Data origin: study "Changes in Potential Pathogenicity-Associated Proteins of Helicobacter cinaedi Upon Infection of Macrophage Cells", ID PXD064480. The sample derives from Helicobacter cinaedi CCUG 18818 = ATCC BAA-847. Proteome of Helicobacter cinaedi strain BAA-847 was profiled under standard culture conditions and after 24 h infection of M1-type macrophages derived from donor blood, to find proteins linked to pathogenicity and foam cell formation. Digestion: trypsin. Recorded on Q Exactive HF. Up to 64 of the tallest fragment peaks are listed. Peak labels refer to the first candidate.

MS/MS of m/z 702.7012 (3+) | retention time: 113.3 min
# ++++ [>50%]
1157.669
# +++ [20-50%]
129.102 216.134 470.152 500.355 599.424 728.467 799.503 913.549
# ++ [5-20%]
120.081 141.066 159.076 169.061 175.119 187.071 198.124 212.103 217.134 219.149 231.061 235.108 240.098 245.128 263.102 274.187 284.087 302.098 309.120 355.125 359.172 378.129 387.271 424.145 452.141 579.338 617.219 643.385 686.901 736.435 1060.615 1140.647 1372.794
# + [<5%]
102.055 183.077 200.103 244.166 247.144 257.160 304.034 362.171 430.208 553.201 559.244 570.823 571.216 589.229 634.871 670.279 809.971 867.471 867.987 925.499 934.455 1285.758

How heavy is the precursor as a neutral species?
That works out to 2105.082 Da: (m/z − 1.00728) × 3.

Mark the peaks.
* 175.119 = y1
* 274.187 = y2
* 387.271 = y3
* 500.355 = y4
* 599.424 = y5
* 728.467 = y6
* 799.503 = y7
* 913.549 = y8
* 1060.615 = y9
* 1157.669 = y10
* 579.338 = y10 2+
* 1285.758 = y11
* 643.385 = y11 2+
* 1372.794 = y12
* 686.901 = y12 2+
* 736.435 = y13 2+
* 809.971 = y14 2+
* 187.071 = b2
* 257.160 = y2-NH3
* 1140.647 = y10-NH3
* 570.823 = y10-NH3 2+
* 634.871 = y11-NH3 2+
* 169.061 = b2-H2O
* 240.098 = b3-H2O
* 355.125 = b4-H2O
* 470.152 = b5-H2O
* 617.219 = b6-H2O
* 102.055 = a1
* 159.076 = a2
* 198.124 = internal SK-H2O
* 216.134 = internal SK
* 217.134 = internal PF-CO
* 219.149 = internal FV-CO
* 231.061 = internal DD
* 235.108 = internal DF-CO
* 245.128 = internal PF
* 247.144 = internal FV
* 263.102 = internal DF
* 302.098 = internal ADD
* 359.172 = internal PFN
* 362.171 = internal DFV
* 378.129 = internal DDF
* 430.208 = internal PFNA
* 120.081 = imm. F

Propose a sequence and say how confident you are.
EGADDFVSKPFNAEVLLVR
Match confidence: confident

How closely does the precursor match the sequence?
theoretical_mz=702.7004; error=+1.2 ppm.

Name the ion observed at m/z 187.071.
Peak at m/z 187.071, assigned b2: the first 2 residues (EG), charge 1+.